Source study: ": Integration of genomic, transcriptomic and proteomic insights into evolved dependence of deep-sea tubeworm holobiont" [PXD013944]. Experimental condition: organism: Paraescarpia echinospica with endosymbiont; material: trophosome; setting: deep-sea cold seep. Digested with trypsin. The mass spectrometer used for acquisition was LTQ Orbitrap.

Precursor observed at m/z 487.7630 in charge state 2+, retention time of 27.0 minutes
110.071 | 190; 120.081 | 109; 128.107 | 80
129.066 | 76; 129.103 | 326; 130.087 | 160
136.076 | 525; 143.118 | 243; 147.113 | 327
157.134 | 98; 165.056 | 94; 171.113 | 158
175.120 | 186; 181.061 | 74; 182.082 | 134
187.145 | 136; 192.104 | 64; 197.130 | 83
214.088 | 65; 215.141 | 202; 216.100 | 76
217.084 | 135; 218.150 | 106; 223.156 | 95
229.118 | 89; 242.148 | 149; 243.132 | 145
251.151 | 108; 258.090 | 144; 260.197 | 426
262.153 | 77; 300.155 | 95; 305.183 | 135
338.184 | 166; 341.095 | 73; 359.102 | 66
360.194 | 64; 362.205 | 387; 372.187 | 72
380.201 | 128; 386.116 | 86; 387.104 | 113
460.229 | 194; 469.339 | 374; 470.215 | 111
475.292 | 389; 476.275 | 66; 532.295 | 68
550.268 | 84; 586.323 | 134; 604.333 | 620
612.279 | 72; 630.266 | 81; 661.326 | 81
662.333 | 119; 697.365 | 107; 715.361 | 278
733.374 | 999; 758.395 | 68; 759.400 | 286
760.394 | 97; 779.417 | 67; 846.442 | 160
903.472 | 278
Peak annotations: 147.113 y1 +K, 218.150 y2 +A, 305.183 y3 +S, 362.205 y4 +G, 475.292 y5 +L, 604.333 y6 +E, 733.374 y7 +E, 903.472 y9 +GL, 129.066 b2 +AG, 242.148 b3 +L, 129.103 y1-H2O, 130.087 y1-NH3, 586.323 y6-H2O, 715.361 y7-H2O, 216.100 internal GSA, 300.155 internal GLE
Proposed peptide: AGLEELGSAK
Estimated confidence: 99%
Modifications: none
Formula: C41H71N11O16
Calculated monoisotopic mass: 973.5080 Da
Precursor error: +3.5 ppm
Share of listed intensity explained: 41%
Bonds covered: 9 of 9
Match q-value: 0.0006